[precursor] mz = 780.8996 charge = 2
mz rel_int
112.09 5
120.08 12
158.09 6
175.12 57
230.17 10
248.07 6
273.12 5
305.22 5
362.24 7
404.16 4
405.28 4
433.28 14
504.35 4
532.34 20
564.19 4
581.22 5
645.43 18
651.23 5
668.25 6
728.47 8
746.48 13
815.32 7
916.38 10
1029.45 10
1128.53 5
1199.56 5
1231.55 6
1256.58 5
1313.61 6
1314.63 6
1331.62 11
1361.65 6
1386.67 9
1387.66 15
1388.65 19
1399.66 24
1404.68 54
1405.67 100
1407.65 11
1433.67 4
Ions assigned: 175.12 y1 +R, 581.22 y4 +C[+57.0215]MD, 668.25 y5 +S, 815.32 y6 +F, 916.38 y7 +T, 1029.45 y8 +L, 1128.53 y9 +V, 1199.56 y10 +A, 362.24 b1 +[+304.2071]-G, 433.28 b2 +A, 532.34 b3 +V, 645.43 b4 +L, 746.48 b5 +T, 1386.67 b10, 158.09 y1-17, 273.12 y2-17, 404.16 y3-17, 564.19 y4-17, 651.23 y5-17, 728.47 b5-18, 405.28 a2, 504.35 a3, 248.07 internal-SC[+57.0215], 112.09 imm(R-17), 120.08 imm(F), 305.22 tag ion
Leading candidate: [+304.2071]-GAVLTFSC[+57.0215]MDR
Conf.: 99%
Precursor error: +5.5 ppm
Intensity explained: 48%
Backbone bonds with an ion: 8 of 10
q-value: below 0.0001
Source protein: Syntaxin-binding protein 5-like (Stxbp5l, Q5DQR4)
Location: 893-903
Order not fixed by the main ion series: C8-D10

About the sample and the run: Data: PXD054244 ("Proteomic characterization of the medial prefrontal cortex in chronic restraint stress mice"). Biological source: Mus musculus. Sample conditions: material: medial prefrontal cortex. The protein sample was treated with trypsin for digestion. MS/MS acquired on Orbitrap Fusion Lumos.